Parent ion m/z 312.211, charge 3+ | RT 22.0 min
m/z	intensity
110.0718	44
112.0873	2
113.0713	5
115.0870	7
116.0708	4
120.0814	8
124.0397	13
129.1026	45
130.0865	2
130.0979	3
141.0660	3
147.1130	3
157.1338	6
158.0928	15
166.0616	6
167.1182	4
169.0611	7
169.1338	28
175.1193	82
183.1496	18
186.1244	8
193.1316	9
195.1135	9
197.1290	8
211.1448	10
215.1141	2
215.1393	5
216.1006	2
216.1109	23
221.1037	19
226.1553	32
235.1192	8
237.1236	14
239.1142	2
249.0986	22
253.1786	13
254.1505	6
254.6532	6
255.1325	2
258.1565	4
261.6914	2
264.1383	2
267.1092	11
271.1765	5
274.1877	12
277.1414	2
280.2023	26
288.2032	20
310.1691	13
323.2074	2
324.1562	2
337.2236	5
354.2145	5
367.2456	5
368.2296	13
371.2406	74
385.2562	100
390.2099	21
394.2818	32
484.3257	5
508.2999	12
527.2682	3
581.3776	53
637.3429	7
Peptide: KPKPVPLR
Confidence: 0.99
PTMs: none | Molecular formula: C44H79N13O9 | Calculated mass: 933.6124 Da | Organism: Homo sapiens | Precursor neutral mass: 933.611 Da
Fragment annotation:
- immonium R-17, 112.09
- y1-17, 158.09
- y1, 175.12
- y3^2, 193.13
- b2, 226.16
- y2-17, 271.18
- y2, 288.20
- internal-PKP, 323.21
- b3-17, 337.22
- y3-18, 367.25
- y3-17, 368.23
- y3, 385.26
- y4, 484.33
- y5, 581.38

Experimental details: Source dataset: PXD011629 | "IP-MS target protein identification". The sample: material: SDS-PAGE gel band of immunoprecipitate; treatment: immunoprecipitation with monoclonal antibody; extract: antibody pull-down, in-gel digest. Digestion protease: trypsin. Tandem mass spectra were obtained by HCD.